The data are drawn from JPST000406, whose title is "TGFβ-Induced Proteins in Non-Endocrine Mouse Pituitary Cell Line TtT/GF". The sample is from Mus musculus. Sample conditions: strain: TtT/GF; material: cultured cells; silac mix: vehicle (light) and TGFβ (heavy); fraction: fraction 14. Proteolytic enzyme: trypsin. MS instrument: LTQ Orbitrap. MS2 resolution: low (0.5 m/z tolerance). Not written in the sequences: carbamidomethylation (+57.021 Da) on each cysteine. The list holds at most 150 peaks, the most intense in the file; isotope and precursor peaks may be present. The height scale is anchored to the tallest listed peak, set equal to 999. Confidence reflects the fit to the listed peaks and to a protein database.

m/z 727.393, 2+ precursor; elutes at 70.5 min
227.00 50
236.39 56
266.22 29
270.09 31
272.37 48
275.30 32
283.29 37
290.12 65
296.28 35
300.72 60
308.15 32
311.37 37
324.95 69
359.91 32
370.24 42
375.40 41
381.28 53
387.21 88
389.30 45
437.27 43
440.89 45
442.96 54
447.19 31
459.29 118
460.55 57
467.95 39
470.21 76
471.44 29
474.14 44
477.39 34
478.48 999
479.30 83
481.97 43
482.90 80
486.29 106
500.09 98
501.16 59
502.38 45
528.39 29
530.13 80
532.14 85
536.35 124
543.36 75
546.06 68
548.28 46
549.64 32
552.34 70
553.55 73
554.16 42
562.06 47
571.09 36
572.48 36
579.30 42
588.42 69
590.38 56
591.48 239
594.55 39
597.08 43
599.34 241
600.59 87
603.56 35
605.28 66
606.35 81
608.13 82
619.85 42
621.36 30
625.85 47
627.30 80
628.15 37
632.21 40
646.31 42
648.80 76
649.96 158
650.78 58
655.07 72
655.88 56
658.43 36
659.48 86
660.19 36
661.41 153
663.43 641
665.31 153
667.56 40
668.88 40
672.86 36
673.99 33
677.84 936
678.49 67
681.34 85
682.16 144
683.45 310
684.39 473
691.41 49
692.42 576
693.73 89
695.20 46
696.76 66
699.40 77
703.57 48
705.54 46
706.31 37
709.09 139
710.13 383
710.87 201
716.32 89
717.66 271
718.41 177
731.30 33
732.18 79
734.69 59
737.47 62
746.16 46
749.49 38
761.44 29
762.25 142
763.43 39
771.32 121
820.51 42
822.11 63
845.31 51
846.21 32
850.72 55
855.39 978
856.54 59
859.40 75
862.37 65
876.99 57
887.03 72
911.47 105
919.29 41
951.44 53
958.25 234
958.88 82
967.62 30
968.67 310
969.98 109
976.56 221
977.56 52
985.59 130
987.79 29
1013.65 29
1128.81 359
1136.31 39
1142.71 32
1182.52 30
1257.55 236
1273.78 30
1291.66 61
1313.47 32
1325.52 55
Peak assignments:
381.28	y3
478.48	y4
591.48	y5
692.42	y6
855.39	y7
968.67	y8
1128.81	y9
1257.55	y10
677.84	y11^2
486.29	b4
599.34	b5
762.25	b6
976.56	b8
1273.78	b11
308.15	b3-H2O
1142.71	b10-H2O
718.41	p-H2O^2
479.30	y4 M+1
763.43	b6 M+1
856.54	y7 M+1
977.56	b8 M+1
Likeliest peptide: VPECLYTLPSLR[Label:13C(6)] - 99%
Molecular formula: C59[13C]6H106N16O19S
Calculated monoisotopic mass: 1452.7742 Da
Cleavages seen: 10 of 11
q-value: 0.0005
Protein match: Protein flightless-1 homolog (Flii, Q9JJ28)
Precursor neutral mass: 1452.771 Da